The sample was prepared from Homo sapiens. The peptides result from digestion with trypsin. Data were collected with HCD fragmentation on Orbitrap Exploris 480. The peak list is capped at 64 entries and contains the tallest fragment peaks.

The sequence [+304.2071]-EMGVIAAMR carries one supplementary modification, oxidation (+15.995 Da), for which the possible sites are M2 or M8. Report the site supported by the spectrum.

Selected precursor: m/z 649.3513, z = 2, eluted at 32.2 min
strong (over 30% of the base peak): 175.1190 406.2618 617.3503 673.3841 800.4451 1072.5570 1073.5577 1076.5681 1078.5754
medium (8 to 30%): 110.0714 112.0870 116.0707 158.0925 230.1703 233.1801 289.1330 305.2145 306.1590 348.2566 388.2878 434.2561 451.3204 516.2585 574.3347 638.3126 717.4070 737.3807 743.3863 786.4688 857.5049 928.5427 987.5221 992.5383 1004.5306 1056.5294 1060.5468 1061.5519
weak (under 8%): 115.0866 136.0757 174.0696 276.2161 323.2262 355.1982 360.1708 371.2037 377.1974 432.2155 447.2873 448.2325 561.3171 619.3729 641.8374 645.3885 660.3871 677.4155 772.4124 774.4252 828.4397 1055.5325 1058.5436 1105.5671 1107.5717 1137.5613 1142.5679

The fragment evidence, y7 at 717.4070, b4 at 737.3807 and b7 at 992.5383, agrees with M2 but not with M8. The site is M2: [+304.2071]-EM[+15.9949]GVIAAMR.

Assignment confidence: 99%
Peaks accounted for: y1 = 175.1190, p-64^2+ = 617.3503, y8-64 = 800.4451, a1 = 406.2618, b4-64 = 673.3841, y7 = 717.4070, intact tag = 305.2145, b1 = 434.2561, y2-17 = 289.1330, y1-17 = 158.0925, b4 = 737.3807, immonium R-17 = 112.0870, b6-64 = 857.5049, b7-64 = 928.5427, b5-64 = 786.4688, b7 = 992.5383, b3 = 638.3126, y2 = 306.1590, y4 = 448.2325, y3-17 = 360.1708, b8-18 = 1105.5671, y3 = 377.1974, y5 = 561.3171, y6 = 660.3871